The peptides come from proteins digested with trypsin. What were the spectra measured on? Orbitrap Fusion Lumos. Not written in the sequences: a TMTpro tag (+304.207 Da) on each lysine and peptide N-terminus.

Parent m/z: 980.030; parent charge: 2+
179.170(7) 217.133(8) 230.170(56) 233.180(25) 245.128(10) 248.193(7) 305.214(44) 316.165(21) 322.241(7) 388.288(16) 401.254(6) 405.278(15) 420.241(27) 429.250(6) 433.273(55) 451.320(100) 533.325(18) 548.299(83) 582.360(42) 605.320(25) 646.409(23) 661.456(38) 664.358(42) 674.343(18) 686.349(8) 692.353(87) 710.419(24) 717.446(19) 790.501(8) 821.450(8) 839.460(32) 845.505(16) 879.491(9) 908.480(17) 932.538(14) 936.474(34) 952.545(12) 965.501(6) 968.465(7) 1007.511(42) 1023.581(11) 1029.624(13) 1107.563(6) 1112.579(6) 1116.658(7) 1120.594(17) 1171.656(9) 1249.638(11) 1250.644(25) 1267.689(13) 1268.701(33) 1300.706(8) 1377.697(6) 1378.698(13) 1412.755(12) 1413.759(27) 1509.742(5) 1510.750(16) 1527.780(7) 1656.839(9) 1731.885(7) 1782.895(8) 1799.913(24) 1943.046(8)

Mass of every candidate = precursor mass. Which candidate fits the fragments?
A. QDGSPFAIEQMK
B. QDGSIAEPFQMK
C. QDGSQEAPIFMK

Option A, QDGSPFAIEQMK.

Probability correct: 99%
What each peak is: y1 at 451.32; y2 at 582.36; y3 at 710.42; y4 at 839.46; y5 at 952.55; y6 at 1023.58; b1 at 433.27; b2 at 548.30; b3 at 605.32; b4 at 692.35; b6 at 936.47; b7 at 1007.51; b8 at 1120.59; b9 at 1249.64; b10 at 1377.70; y4-H2O at 821.45; b4-H2O at 674.34; a1 at 405.28; a4 at 664.36; a6 at 908.48; internal PF-CO at 217.13; internal PF at 245.13; internal PFA at 316.17; internal PFAI at 429.25; internal PFAIEQ at 686.35; intact tag at 305.21